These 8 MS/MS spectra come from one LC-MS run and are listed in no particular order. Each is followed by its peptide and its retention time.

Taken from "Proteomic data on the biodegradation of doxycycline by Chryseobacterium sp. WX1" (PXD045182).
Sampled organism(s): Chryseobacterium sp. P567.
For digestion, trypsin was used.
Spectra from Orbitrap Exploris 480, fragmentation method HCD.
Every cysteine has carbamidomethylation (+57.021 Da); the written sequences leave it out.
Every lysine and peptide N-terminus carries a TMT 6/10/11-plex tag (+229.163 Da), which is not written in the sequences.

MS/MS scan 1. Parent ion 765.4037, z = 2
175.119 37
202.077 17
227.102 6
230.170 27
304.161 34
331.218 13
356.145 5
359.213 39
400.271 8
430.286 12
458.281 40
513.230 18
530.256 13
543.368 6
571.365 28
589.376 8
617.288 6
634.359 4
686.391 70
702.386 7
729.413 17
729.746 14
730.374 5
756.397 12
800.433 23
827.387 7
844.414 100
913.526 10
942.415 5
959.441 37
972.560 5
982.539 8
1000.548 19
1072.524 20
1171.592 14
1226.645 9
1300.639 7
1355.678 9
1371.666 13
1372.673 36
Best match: EVIN[Deamidated]NLSPEER
Posterior probability: 0.99
Ions assigned: 175.119 -> y1; 227.102 -> internal PE; 230.170 -> cleaved tag; 304.161 -> y2; 331.218 -> a1; 356.145 -> internal PEE; 359.213 -> b1; 430.286 -> a2; 458.281 -> b2; 513.230 -> y4-NH3; 530.256 -> y4; 543.368 -> a3; 571.365 -> b3; 617.288 -> y5; 686.391 -> b4; 730.374 -> y6; 756.397 -> precursor-H2O++; 800.433 -> b5; 827.387 -> y7-NH3; 844.414 -> y7; 913.526 -> b6; 942.415 -> y8-NH3; 959.441 -> y8; 972.560 -> a7; 982.539 -> b7-H2O; 1000.548 -> b7; 1072.524 -> y9; 1171.592 -> y10; 1226.645 -> b9; 1355.678 -> b10
Elution time: 24.4 minutes

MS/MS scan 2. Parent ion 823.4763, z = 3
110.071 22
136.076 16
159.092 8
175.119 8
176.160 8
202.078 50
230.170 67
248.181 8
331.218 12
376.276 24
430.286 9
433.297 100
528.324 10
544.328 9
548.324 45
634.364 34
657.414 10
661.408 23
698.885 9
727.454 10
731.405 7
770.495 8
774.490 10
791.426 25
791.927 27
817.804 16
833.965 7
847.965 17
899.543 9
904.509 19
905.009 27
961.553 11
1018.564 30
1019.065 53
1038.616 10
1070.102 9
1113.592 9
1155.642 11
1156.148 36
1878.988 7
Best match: TVNLLERPDEGQIIIN[Deamidated]GK
Posterior probability: 0.99
Ions assigned: 230.170 -> cleaved tag; 331.218 -> b1; 376.276 -> y1; 430.286 -> b2; 433.297 -> y2; 528.324 -> b7++; 544.328 -> b3; 548.324 -> y3; 634.364 -> b9++; 657.414 -> b4; 661.408 -> y4; 698.885 -> b10++; 770.495 -> b5; 774.490 -> y5; 791.426 -> b12++; 791.927 -> b12++ isotope; 817.804 -> precursor-NH3+++; 847.965 -> b13++; 899.543 -> b6; 904.509 -> b14++; 905.009 -> b14++ isotope; 1018.564 -> b16++; 1019.065 -> b16++ isotope; 1038.616 -> b7-NH3
Elution time: 35.2 minutes

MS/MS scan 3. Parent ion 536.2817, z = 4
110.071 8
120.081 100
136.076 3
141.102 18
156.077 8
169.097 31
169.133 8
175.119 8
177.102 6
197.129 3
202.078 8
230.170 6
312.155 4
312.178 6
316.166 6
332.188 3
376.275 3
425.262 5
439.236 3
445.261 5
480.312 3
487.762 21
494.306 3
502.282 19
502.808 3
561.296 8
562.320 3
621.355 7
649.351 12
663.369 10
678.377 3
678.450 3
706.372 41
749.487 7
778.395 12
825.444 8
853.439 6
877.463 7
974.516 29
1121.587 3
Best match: SQGFGFPAFPVDTHIHR
Posterior probability: 0.99
Ions assigned: 110.071 -> immonium H; 120.081 -> immonium F; 141.102 -> internal PA-CO; 169.097 -> internal PA; 169.133 -> internal PV-CO; 175.119 -> y1; 197.129 -> internal PV; 230.170 -> cleaved tag; 312.155 -> internal PVD; 312.178 -> y2; 316.166 -> internal FPA; 332.188 -> y5++; 425.262 -> y3; 439.236 -> y7++; 445.261 -> b2; 487.762 -> y8++; 502.282 -> b3; 561.296 -> y9++; 562.320 -> y4; 621.355 -> a4; 649.351 -> b4; 663.369 -> y5; 678.377 -> a5; 706.372 -> b5; 778.395 -> y6; 825.444 -> a6; 853.439 -> b6; 877.463 -> y7; 974.516 -> y8; 1121.587 -> y9
Elution time: 35.1 minutes

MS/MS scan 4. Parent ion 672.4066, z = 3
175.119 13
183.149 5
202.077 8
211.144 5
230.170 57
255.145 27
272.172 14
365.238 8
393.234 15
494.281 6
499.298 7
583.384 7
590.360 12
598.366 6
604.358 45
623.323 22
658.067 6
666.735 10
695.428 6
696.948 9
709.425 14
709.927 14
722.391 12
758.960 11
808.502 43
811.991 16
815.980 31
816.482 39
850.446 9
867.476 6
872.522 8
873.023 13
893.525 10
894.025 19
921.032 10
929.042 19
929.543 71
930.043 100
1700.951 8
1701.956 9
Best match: YTEVQKPLVNLPR
Posterior probability: 0.99
Ions assigned: 175.119 -> y1; 183.149 -> internal PL-CO; 211.144 -> internal PL; 230.170 -> cleaved tag; 255.145 -> y2-NH3; 272.172 -> y2; 365.238 -> a1; 393.234 -> b1; 494.281 -> b2; 499.298 -> y4; 583.384 -> y8++; 598.366 -> y5; 604.358 -> b6++; 623.323 -> b3; 666.735 -> precursor-NH3+++; 696.948 -> y10++; 709.425 -> b8++; 709.927 -> b8++ isotope; 722.391 -> b4; 758.960 -> b9++; 808.502 -> y7; 811.991 -> y12++; 815.980 -> b10++; 816.482 -> b10++ isotope; 850.446 -> b5; 872.522 -> b11++; 873.023 -> b11++ isotope
Elution time: 32.0 minutes

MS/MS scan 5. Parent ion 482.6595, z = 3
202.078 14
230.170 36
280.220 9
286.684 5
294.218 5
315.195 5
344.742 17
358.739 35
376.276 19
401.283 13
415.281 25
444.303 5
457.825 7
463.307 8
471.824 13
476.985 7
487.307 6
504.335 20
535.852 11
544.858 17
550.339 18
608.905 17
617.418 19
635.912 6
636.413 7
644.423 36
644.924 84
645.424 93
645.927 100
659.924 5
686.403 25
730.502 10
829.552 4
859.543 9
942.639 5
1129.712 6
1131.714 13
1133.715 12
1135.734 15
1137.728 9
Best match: KQ[Deamidated]IIAGK
Posterior probability: 0.99
Ions assigned: 230.170 -> cleaved tag; 294.218 -> b1++; 358.739 -> b2++; 376.276 -> y1; 415.281 -> b3++; 463.307 -> b4-NH3++; 471.824 -> b4++; 476.985 -> precursor-NH3+++; 487.307 -> y3-NH3; 504.335 -> y3; 535.852 -> b6++; 617.418 -> y4; 730.502 -> y5; 829.552 -> b3; 859.543 -> y6; 942.639 -> b4
Elution time: 26.0 minutes

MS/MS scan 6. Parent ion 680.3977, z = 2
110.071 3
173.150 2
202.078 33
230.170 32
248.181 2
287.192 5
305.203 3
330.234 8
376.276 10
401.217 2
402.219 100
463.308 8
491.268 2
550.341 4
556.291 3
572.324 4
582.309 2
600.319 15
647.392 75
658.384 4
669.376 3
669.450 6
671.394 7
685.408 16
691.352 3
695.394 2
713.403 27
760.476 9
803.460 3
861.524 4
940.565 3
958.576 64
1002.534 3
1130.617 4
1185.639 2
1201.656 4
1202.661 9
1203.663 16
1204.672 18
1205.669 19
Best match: GDPTLPSSK
Posterior probability: 0.99
Ions assigned: 230.170 -> cleaved tag; 287.192 -> b1; 376.276 -> y1; 402.219 -> b2; 463.308 -> y2; 550.341 -> y3; 572.324 -> a4; 582.309 -> b4-H2O; 600.319 -> b4; 647.392 -> y4; 671.394 -> precursor-H2O++; 685.408 -> a5; 695.394 -> b5-H2O; 713.403 -> b5; 760.476 -> y5; 861.524 -> y6; 940.565 -> y7-H2O; 958.576 -> y7
Elution time: 22.1 minutes

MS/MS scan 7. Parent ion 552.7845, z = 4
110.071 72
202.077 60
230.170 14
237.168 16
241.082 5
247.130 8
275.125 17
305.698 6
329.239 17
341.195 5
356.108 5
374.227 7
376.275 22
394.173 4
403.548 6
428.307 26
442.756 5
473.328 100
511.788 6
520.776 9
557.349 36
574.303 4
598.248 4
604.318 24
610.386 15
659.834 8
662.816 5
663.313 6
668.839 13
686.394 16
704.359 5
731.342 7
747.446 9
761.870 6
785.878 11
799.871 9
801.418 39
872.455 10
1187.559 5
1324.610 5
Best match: VVEEDAEGEHHHHPK
Posterior probability: 0.99
Ions assigned: 110.071 -> immonium H; 230.170 -> cleaved tag; 237.168 -> y2++; 247.130 -> internal HH-CO; 275.125 -> internal HH; 305.698 -> y3++; 329.239 -> b1; 341.195 -> y6+++; 374.227 -> y4++; 376.275 -> y1; 428.307 -> b2; 442.756 -> y5++; 473.328 -> y2; 557.349 -> b3; 604.318 -> y8++; 610.386 -> y3; 659.834 -> y9-H2O++; 662.816 -> b10++; 663.313 -> b10++ isotope; 668.839 -> y9++; 686.394 -> b4; 704.359 -> y10++; 731.342 -> b11++; 747.446 -> y4; 761.870 -> y11++; 799.871 -> b12++; 801.418 -> b5; 872.455 -> b6; 1187.559 -> b9; 1324.610 -> b10
Elution time: 11.0 minutes

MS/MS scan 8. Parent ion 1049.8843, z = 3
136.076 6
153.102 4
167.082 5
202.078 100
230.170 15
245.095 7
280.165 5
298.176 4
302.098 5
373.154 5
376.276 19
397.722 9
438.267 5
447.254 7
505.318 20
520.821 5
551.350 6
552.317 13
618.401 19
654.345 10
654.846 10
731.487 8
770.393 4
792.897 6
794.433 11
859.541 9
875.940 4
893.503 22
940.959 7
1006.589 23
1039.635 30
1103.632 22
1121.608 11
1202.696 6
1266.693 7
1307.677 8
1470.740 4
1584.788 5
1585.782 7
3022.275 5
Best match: HALNEVLN[Deamidated]GEYNPSLYPM[Oxidation]QLIEK
Posterior probability: 0.90
Ions assigned: 136.076 -> immonium Y; 230.170 -> cleaved tag; 245.095 -> internal PM[Oxidation]; 280.165 -> internal PSL-H2O; 298.176 -> internal PSL; 302.098 -> internal N[Deamidated]GE; 373.154 -> internal PM[Oxidation]Q; 376.276 -> y1; 397.722 -> b5++; 438.267 -> b2; 447.254 -> b6++; 505.318 -> y2; 551.350 -> b3; 552.317 -> y7++; 618.401 -> y3; 654.345 -> b10++; 654.846 -> b10++ isotope; 731.487 -> y4; 792.897 -> b12++; 794.433 -> b5; 859.541 -> y5; 875.940 -> b14-H2O++; 893.503 -> b6; 1006.589 -> b7; 1039.635 -> y7-CH4SO; 1103.632 -> y7; 1121.608 -> b8; 1202.696 -> y8-CH4SO; 1266.693 -> y8; 1307.677 -> b10; 1470.740 -> b11; 1584.788 -> b12; 1585.782 -> b12 isotope
Elution time: 37.3 minutes